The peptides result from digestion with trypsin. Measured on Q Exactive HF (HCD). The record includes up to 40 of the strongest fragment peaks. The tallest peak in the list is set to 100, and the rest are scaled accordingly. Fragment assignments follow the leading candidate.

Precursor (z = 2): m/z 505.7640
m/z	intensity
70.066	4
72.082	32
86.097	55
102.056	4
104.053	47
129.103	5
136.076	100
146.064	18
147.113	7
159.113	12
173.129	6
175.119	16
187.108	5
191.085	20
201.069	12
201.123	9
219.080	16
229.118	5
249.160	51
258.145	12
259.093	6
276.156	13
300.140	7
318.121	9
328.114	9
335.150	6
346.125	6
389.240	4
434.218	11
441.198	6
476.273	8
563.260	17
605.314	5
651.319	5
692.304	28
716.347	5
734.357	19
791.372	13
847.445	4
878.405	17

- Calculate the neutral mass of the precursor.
  Neutral mass: 1009.513 Da; formula: (m/z − 1.00728) × 2.

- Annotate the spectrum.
  136.076 [imm. Y] | 86.097 [imm. L/I] | 249.160 [a(2)] | 734.357 [y(6)] | 276.156 [y(2)] | 258.145 [y(2)-H2O] | 201.123 [SI internal] | 328.114 [EES-H2O internal] | 476.273 [y(4)] | 147.113 [y(1)] | 173.129 [SI-CO internal] | 346.125 [EES internal] | 259.093 [EE internal] | 716.347 [y(6)-H2O] | 129.103 [y(1)-H2O] | 605.314 [y(5)] | 102.056 [imm. E] | 847.445 [y(7)] | 389.240 [y(3)]

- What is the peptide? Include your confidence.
  YIEESIEK
How sure: 90%
Not ruled out: -
Probably co-isolated: MSVEEVC(+57.02)R, charge 2, m/z 505.23; its peaks: 175.119 [y(1)] | 219.080 [b(2)] | 335.150 [y(2)] | 434.218 [y(3)] | 563.260 [y(4)] | 692.304 [y(5)] | 791.372 [y(6)] | 878.405 [y(7)]